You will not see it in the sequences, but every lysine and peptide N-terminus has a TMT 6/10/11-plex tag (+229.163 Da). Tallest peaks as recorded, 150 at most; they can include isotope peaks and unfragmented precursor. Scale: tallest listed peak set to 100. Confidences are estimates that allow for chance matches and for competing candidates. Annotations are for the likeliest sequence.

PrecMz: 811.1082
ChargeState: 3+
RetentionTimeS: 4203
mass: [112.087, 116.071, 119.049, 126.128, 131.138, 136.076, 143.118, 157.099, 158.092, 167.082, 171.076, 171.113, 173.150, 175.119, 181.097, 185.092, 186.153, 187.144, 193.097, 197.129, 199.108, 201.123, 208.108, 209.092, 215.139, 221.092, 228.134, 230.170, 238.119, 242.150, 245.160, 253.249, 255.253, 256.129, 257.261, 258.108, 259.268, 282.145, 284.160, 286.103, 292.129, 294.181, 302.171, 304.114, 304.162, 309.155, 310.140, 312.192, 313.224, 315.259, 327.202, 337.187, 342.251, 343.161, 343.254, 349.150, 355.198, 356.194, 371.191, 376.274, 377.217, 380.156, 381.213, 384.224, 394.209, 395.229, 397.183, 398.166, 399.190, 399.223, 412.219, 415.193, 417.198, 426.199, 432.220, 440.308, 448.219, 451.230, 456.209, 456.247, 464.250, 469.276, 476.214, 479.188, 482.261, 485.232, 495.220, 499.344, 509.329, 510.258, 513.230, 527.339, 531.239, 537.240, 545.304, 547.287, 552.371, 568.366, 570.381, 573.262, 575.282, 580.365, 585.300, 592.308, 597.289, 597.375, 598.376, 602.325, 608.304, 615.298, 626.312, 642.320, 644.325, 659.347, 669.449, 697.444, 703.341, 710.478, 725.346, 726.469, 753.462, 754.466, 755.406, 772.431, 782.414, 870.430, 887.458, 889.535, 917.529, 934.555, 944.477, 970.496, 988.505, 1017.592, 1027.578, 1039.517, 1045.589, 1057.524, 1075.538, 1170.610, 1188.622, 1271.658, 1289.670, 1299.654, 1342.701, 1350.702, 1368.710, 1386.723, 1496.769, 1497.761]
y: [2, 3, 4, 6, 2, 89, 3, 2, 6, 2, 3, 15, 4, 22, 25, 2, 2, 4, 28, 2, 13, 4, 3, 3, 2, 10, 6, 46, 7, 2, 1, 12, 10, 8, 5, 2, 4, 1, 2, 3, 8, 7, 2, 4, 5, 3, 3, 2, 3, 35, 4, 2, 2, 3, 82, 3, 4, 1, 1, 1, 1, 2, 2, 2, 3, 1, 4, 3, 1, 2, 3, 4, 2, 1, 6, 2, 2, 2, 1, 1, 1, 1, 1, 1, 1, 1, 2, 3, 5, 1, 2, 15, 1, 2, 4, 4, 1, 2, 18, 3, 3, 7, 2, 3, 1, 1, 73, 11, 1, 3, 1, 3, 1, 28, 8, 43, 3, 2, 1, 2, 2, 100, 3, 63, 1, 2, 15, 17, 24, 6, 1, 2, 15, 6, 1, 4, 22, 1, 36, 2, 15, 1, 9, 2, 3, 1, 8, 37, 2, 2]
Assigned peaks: 112.09 (R-NH3 immonium); 126.13 (tag reporter); 131.14 (tag reporter); 136.08 (Y immonium); 143.12 (internal-AV-CO); 158.09 (y1-NH3); 167.08 (internal-PS-H2O); 171.11 (internal-AV); 175.12 (y1); 181.10 (internal-PT-H2O); 185.09 (internal-PS); 187.14 (internal-TL-CO); 193.10 (internal-GY-CO); 197.13 (internal-TL-H2O); 199.11 (internal-PT); 201.12 (internal-LS); 215.14 (internal-TL); 221.09 (internal-GY); 228.13 (internal-AVG); 230.17 (whole tag); 238.12 (internal-PSA-H2O); 242.15 (internal-LQ); 256.13 (internal-PSA); 258.11 (internal-QE); 284.16 (internal-TLS-H2O); 286.10 (internal-STD-H2O); 292.13 (internal-YQ); 294.18 (internal-PTL-H2O); 302.17 (internal-TLS); 304.11 (internal-STD); 304.16 (y2); 312.19 (internal-PTL); 315.26 (a1); 343.16 (internal-DLGG); 343.25 (b1); 349.15 (internal-GYQ); 355.20 (internal-PSAV); 356.19 (internal-GGLQ); 371.19 (internal-LQE); 399.22 (internal-PTLS); 412.22 (internal-PSAVG); 415.19 (y3-NH3); 417.20 (internal-LSTD); 432.22 (y3); 440.31 (b2); 448.22 (internal-VGYQ); 499.34 (a3); 509.33 (b3-H2O); 527.34 (b3); 545.30 (y4); 570.38 (a4); 575.28 (internal-PSAVGY); 580.37 (b4-H2O); 585.30 (y5-NH3); 598.38 (b4); 602.33 (y5); 615.30 (internal-PTLSTD); 642.32 (y6-NH3); 659.35 (y6); 669.45 (a5); 697.44 (b5); 726.47 (a6); 754.47 (b6); 755.41 (y7-NH3); 772.43 (y7); 870.43 (y8-NH3); 887.46 (y8); 889.54 (a7); 917.53 (b7); 944.48 (y18-NH3 2+); 970.50 (y9-H2O); 988.51 (y9); 1017.59 (a8); 1027.58 (b8-H2O); 1045.59 (b8); 1057.52 (y10-H2O); 1075.54 (y10); 1170.61 (y11-H2O); 1188.62 (y11); 1271.66 (y12-H2O); 1289.67 (y12); 1368.71 (y13-H2O); 1386.72 (y13); 1496.77 (y14-H2O); 1497.76 (y14-H2O M+1)
Shortlist:
- IPSAVGYQPTLSTDLGGLQER - 0.99
Modified residues: only the fixed ones; Mass error: +2.9 ppm; Matched intensity: 87%; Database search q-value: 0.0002; From protein: ATP synthase subunit beta (KIW84_065960, A0A9D4WEE2); Organism: Pisum sativum; Residues the ladder does not order: none

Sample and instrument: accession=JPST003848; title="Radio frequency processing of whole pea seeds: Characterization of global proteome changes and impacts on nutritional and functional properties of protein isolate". The sample derives from Lathyrus oleraceus subsp. oleraceus. Recorded for this sample: material: seed protein isolate. Digestion: trypsin. The instrument used was Q Exactive.